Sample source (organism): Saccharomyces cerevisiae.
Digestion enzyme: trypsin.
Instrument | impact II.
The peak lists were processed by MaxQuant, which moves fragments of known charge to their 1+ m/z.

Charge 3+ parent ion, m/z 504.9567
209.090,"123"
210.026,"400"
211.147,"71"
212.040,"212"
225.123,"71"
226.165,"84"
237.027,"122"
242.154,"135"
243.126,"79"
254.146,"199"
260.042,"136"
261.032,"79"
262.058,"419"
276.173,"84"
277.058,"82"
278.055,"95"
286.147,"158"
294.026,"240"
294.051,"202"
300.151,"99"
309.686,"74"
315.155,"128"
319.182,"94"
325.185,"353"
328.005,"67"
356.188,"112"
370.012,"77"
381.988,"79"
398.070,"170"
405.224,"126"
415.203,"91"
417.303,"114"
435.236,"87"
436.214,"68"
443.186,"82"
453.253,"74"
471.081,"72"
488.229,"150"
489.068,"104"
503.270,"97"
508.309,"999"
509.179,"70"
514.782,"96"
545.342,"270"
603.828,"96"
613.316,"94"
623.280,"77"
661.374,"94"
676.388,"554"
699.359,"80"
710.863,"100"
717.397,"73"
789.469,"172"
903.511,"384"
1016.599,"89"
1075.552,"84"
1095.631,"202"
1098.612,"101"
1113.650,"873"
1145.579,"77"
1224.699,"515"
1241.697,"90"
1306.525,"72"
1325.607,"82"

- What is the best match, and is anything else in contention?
  GTIQPINIMELRK
Confidence: secure, 99%
Close rivals: none in contention

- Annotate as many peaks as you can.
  {"y4": 545.342, "y5": 676.388, "y6": 789.469, "y7": 903.511, "y8": 1016.599, "y9-18": 1095.631, "y9": 1113.650, "y10": 1241.697}

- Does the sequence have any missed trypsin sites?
  The sequence shows 1: after R12.

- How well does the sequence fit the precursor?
  The deviation from the calculated m/z of 504.9571 is -0.7 ppm.